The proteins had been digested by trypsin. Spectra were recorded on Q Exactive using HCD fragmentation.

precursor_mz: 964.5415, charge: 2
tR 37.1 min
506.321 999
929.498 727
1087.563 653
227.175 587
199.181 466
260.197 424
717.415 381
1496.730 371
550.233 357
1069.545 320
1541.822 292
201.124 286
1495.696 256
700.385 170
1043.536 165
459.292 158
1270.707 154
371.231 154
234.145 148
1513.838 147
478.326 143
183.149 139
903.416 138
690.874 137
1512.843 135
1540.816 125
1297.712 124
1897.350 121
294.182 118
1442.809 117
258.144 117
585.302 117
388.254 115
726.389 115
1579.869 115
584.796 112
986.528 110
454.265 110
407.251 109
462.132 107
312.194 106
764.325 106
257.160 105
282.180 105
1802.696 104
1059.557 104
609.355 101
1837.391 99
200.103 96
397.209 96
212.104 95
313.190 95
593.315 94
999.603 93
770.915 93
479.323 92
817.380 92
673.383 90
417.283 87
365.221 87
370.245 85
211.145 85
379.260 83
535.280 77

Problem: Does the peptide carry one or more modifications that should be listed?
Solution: No modification to report.

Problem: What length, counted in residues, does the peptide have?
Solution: It has 18 residues.

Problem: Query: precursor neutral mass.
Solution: 1927.068 Da, where the mass equals 2 times (m/z − 1.00728).

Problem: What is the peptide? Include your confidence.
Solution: RHIVPNPDGTPITAAQLK (prob. 99%)

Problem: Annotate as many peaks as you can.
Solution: 506.321 (b4); 929.498 (b8); 1087.563 (b10); 260.197 (y2); 717.415 (b6); 1069.545 (b10-H2O); 700.385 (b6-NH3); 459.292 (y4); 371.231 (y3-NH3); 478.326 (a4); 183.149 (internal-PI-CO); 690.874 (b13-H2O²⁺); 1540.816 (b15); 1297.712 (b12); 294.182 (internal-TPI-H2O); 388.254 (y3); 726.389 (b14-H2O²⁺); 986.528 (b9); 454.265 (internal-PITAA); 407.251 (b3); 312.194 (internal-TPI); 200.103 (internal-AQ); 212.104 (internal-PN); 313.190 (internal-AQL); 770.915 (b15²⁺); 370.245 (y3-H2O); 211.145 (internal-PI); 379.260 (a3); 535.280 (b10-H2O²⁺)

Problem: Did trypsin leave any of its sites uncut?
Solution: 1 (after R1).

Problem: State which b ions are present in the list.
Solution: b3, b4, b6, b8, b9, b10, b12 and b15.

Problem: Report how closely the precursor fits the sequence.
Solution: The theoretical m/z is 964.5392, which gives an error of +2.3 ppm.

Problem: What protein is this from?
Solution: DM10 domain-containing protein (LMXM_27_0870, E9AYY9), residues 149 to 166.